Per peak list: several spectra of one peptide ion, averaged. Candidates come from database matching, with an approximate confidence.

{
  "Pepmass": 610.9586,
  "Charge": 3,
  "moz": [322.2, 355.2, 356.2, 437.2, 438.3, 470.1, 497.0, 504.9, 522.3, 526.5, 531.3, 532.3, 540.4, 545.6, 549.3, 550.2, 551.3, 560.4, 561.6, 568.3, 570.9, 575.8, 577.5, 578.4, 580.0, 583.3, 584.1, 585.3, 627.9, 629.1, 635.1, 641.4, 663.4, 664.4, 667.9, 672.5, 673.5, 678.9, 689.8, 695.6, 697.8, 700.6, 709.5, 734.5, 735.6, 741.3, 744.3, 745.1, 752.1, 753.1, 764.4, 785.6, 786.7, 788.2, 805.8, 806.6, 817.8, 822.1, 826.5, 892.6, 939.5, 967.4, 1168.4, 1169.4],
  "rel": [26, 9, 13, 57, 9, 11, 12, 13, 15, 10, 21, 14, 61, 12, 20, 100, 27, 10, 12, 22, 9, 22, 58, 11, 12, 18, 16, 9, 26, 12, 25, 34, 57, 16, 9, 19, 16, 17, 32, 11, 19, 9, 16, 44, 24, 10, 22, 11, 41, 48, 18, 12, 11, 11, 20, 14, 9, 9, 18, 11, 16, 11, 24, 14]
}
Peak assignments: 322.2 (y2); 437.2 (y3); 438.3 (y3+i); 540.4 (b10-18^2); 549.3 (b10^2); 550.2 (y4); 551.3 (y4+i); 641.4 (b12^2); 663.4 (y5); 664.4 (y5+i); 667.9 (y12^2); 697.8 (b13^2); 734.5 (y6); 735.6 (y6+i); 741.3 (y13^2); 826.5 (b7); 892.6 (y8); 939.5 (b8)
Candidates, best first:
1) GYEM[Oxidation]SELLSAALLDM[Oxidation]R (secure, 99%)
Modifications: oxidation on M4 and oxidation on M15
Elemental formula: C77H127N19O28S2
Cleavages seen: 9 of 15
Taxon: Escherichia coli

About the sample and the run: The material is from Escherichia coli. Fragmentation by CID. Fragment tolerance: 0.5 m/z.